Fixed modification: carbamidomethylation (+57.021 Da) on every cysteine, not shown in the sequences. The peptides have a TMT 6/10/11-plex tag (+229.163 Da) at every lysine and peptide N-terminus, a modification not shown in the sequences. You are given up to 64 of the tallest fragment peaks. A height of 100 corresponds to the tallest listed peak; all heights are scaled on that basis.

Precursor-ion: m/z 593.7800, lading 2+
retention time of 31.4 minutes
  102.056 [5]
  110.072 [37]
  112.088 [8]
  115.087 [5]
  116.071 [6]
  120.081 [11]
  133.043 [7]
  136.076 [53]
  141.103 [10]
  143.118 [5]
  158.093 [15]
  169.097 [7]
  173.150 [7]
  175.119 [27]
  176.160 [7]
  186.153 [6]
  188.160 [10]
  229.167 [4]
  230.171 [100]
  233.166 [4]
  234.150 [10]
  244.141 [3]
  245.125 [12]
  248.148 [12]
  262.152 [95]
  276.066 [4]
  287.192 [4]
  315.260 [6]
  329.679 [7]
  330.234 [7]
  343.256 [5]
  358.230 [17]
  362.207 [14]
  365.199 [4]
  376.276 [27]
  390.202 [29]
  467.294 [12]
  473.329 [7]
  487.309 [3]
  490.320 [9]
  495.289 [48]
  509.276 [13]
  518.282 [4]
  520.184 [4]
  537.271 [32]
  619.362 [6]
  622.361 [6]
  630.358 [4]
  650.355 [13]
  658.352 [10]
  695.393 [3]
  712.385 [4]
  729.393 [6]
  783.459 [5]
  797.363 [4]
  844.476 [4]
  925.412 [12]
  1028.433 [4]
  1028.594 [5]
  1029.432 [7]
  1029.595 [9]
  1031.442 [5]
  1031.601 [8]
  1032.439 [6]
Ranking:
1. CFICDSR (prob. 0.45)
2. CFLCDSR (prob. 0.45)
The I/L forms fit the peaks equally well.
Precursor neutral mass: 1185.545 Da
Peak annotations (top candidate):
- imm R-NH3, 112.088
- imm F, 120.081
- imm C(cam), 133.043
- y1-NH3, 158.093
- y1, 175.119
- whole tag, 230.171
- y2-H2O, 244.141
- y2-NH3, 245.125
- y2, 262.152
- a1, 362.207
- b1, 390.202
- a2, 509.276
- y4-NH3, 520.184
- b2, 537.271
- a3, 622.361
- b3, 650.355
- y6, 797.363
- b5, 925.412

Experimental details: The sample was obtained from Mus musculus. Recorded for this sample: material: skeletal muscle. Protease used: trypsin. Instrument: Q Exactive HF.